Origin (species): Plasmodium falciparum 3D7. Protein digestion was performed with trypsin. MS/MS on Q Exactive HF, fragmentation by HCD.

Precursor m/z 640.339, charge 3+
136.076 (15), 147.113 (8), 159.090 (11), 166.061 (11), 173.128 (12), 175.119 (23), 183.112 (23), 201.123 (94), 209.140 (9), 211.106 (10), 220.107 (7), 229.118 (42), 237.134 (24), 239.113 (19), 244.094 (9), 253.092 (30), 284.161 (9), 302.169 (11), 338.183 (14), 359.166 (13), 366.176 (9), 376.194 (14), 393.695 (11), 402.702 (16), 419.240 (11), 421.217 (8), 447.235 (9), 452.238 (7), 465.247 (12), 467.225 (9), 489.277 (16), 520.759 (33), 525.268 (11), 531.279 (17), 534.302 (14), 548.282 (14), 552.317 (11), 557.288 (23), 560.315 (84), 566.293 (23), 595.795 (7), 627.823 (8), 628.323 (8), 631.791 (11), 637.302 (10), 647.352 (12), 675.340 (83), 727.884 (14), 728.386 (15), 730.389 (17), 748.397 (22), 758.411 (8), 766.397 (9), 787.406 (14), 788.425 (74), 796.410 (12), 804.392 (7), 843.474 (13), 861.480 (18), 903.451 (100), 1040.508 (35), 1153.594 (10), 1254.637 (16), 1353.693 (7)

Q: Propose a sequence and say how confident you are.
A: EVVHTVTLHDIDAINSR 99%

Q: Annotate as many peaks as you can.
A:
175.119	y1 +R
376.194	y3 +NS
489.277	y4 +I
560.315	y5 +A
675.340	y6 +D
788.425	y7 +I
903.451	y8 +D
1040.508	y9 +H
520.759	y9(2+)
1153.594	y10 +L
1254.637	y11 +T
627.823	y11(2+)
1353.693	y12 +V
727.884	y13(2+) +T
796.410	y14(2+) +H
531.279	y14(3+)
229.118	b2 +EV
465.247	b4 +VH
566.293	b5 +T
359.166	y3-17
787.406	y14-18(2+)
211.106	b2-18
447.235	b4-18
548.282	b5-18
647.352	b6-18
748.397	b7-18
861.480	b8-18
557.288	b10-18(2+)
201.123	a2
209.140	int(VH-28)
237.134	int(VH)
239.113	int(HT)
253.092	int(HD)
284.161	int(TVT-18)
302.169	int(TVT)
338.183	int(VHT)
366.176	int(LHD)
467.225	int(TLHD)
628.323	y11(2+) 13C
728.386	y13(2+) 13C